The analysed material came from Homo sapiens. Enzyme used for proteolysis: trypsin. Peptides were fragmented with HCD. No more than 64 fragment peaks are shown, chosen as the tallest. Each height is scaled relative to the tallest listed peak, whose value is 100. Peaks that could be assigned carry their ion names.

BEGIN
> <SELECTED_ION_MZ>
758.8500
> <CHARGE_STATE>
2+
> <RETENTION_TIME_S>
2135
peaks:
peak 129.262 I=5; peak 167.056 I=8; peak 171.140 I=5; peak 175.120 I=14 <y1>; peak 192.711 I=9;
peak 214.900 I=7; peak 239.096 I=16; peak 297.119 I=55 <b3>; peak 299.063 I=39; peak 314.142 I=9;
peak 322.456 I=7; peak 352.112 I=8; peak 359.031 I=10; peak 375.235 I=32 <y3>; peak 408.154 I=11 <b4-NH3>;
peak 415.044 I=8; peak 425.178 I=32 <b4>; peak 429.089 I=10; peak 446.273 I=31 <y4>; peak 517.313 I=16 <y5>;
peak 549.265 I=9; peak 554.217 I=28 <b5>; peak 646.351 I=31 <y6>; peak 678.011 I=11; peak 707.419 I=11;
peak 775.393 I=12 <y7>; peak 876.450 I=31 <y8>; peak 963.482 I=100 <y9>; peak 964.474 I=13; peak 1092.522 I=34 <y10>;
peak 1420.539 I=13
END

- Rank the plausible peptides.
  [-17.0265]-QGQQESTEEAASLR (99%)